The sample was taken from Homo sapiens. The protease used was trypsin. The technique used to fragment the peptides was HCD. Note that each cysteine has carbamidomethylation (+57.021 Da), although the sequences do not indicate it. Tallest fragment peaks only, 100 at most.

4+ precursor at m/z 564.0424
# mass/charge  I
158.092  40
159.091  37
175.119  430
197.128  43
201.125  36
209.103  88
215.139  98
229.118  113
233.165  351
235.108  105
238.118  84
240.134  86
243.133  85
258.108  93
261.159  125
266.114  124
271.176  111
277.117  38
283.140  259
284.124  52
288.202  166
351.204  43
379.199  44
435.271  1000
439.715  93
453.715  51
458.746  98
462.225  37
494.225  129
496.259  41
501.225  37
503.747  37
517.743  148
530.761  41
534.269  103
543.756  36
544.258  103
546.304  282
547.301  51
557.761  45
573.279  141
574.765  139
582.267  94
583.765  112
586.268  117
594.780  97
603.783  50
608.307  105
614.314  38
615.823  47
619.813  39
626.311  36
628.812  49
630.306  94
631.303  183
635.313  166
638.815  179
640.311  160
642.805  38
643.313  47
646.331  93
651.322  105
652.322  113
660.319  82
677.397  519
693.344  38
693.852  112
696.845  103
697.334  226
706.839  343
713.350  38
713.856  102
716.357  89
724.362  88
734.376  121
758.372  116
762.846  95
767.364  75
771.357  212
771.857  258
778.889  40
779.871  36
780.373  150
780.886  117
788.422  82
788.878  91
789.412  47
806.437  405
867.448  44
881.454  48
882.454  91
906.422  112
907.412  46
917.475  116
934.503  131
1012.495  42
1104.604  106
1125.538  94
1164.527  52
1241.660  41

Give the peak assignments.
y1 +R = 175.119, y2 +I = 288.202, y3 +F = 435.271, y5 +LE = 677.397, y6 +E = 806.437, y7 +Q = 934.503, y9 +GL = 1104.604, y10 +H = 1241.660, y13++ +QHA = 789.412, b8 = 1012.495, b10++ +HG = 603.783, b11++ +L = 660.319, b12++ +Q = 724.362, b13++ +E = 788.878, y1-NH3 = 158.092, y2-NH3 = 271.176, y4-H2O = 546.304, y6-H2O = 788.422, y7-NH3 = 917.475, y7-H2O++ = 458.746, y13-NH3++ = 780.886, b2-H2O = 283.140, b2-NH3 = 284.124, b7-H2O++ = 462.225, b10-H2O++ = 594.780, b11-H2O++ = 651.322, b13-H2O++ = 779.871, b13-NH3++ = 780.373, int. ID-CO = 201.125, int. HA = 209.103, int. EL-CO = 215.139, int. ID = 229.118, int. FI-CO = 233.165, int. EL = 243.133, int. QE = 258.108, int. FI = 261.159, int. EF = 277.117

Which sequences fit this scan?
[Carbamyl]-EKIDFQHAHGLQELEFIR - confident, 99%

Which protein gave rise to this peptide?
E3 SUMO-protein ligase ZNF451 (ZNF451, Q9Y4E5), residues 105 to 122.

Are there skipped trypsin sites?
The sequence shows 1: after K2.